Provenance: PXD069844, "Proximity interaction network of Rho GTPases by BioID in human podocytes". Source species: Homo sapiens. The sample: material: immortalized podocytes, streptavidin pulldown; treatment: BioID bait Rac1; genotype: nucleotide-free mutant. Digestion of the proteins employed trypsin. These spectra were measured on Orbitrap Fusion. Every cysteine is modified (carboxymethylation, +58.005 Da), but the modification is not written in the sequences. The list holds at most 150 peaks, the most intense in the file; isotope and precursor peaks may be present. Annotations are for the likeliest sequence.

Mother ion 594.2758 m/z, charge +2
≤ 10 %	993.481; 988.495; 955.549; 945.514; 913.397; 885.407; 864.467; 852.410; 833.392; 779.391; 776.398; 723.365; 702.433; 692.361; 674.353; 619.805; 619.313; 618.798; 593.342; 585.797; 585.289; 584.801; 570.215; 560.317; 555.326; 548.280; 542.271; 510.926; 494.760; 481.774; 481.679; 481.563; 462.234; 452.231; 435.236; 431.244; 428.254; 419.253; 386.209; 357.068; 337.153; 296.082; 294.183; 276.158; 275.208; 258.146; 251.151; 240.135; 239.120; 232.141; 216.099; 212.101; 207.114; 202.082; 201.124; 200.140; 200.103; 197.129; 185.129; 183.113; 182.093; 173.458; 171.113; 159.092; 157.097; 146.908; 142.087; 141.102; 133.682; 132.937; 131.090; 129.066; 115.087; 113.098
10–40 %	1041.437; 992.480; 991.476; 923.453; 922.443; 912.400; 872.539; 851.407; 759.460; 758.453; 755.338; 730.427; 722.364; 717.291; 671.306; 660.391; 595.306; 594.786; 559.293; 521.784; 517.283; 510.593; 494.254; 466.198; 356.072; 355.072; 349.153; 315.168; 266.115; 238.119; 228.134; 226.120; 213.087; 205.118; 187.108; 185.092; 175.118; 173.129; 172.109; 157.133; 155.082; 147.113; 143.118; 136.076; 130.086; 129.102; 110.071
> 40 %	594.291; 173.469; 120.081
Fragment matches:
y1	147.113
y2	276.158
y5	585.289
y6	722.364
b4	466.198
b8	912.400
b9	1041.437
y1-H2O	129.102
y1-NH3	130.086
y2-H2O	258.146
imm. H	110.071
imm. Y	136.076
y1-NH3 iso1	131.090
y6 iso1	723.365
b8 iso1	913.397
Best candidate: QYSSHHTAEK
Conf.: 90%
Other contenders: none
Modifications: none
Calculated mass: 1186.5367 Da
Mass error: +0.3 ppm
Share of listed intensity explained: 14%
Bonds covered: 4 of 9
Organism: Homo sapiens
Measured neutral mass: 1186.537 Da
Stretches of unproven order: Q1-S4, H6-A8